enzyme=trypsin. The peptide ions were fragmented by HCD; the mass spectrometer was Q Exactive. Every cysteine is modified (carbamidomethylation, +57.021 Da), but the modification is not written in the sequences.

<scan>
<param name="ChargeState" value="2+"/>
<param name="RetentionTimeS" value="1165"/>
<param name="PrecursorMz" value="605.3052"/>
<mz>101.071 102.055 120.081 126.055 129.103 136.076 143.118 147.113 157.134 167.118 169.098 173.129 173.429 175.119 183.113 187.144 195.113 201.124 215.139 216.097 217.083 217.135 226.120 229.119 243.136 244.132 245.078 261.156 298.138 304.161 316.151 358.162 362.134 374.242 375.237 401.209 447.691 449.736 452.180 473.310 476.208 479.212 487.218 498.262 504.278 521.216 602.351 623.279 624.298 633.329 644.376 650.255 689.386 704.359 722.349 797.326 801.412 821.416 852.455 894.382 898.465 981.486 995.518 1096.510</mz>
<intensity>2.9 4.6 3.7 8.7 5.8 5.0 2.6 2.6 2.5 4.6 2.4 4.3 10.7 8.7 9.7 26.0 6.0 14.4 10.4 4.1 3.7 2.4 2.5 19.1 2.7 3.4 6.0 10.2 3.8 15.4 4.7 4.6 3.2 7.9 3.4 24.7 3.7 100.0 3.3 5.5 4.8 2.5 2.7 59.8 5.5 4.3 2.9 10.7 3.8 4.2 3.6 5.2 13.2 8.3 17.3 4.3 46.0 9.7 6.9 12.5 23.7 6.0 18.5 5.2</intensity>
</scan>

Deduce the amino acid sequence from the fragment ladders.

Since the precursor at m/z 605.3052 has charge 2+, its neutral mass is 1208.596 Da.

y series, read from the C-terminus, starting from water plus a proton (19.018):
y1 147.113: +128.095 = K
y2 261.156: +114.043 = N
y3 374.242: +113.086 = L/I
y4 473.310: +99.068 = V
y5 602.351: +129.041 = E
y6 689.386: +87.035 = S
y7 852.455: +163.069 = Y
y8 981.486: +129.031 = E
y9 1096.510: +115.024 = D
From the end of the y ladder to the whole peptide (MH+): 113.09 = L/I

Starting from a proton (1.007), the b series reads from the N-terminus:
b2 229.119: +228.112 = a gap that could be D + L/I, or E + V, or M + P
b3 358.162: +129.043 = E
b4 521.216: +163.054 = Y

Peptide matched to the spectrum: LDEYSEVLNK, computed mass 1208.592 Da. Caveat: nothing in these steps tells L from I.

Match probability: 99%
Interpreted peaks: {"y1": 147.113, "y2": 261.156, "y3": 374.242, "y4": 473.310, "y5": 602.351, "y6": 689.386, "y7": 852.455, "y8": 981.486, "y9": 1096.510, "b2": 229.119, "b3": 358.162, "b4": 521.216, "y1-H2O": 129.103, "y2-NH3": 244.132, "a2": 201.124, "E immonium": 102.055, "Y immonium": 136.076}